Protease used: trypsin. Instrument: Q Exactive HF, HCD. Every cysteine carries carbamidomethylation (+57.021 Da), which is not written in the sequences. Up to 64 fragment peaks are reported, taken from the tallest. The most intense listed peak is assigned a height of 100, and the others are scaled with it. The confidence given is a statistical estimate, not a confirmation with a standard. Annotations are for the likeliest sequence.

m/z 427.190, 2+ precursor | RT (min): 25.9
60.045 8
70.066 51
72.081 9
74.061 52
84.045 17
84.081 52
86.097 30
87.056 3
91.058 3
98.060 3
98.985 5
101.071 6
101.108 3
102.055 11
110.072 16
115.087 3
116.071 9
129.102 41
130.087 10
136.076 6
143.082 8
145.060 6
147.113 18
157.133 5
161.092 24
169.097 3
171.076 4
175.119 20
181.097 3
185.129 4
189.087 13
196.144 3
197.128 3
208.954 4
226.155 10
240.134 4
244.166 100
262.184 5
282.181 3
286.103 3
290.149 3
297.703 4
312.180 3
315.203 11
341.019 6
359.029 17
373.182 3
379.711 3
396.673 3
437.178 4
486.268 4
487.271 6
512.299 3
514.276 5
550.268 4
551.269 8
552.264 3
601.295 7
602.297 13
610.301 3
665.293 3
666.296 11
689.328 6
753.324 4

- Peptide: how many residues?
  7 residues.

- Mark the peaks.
  175.119	y1
290.149	y2
437.178	y3
550.268	y4
665.293	y5
189.087	b2
373.182	y3-64
486.268	y4-64
601.295	y5-64
171.076	b2-18
286.103	b3-18
74.061	a1
161.092	a2
60.045	imm S
86.097	imm L/I

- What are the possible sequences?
  TSDLM(ox)DR - 99%

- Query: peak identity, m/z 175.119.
  Peak at m/z 175.119, assigned y1: the last residue (R), charge 1+.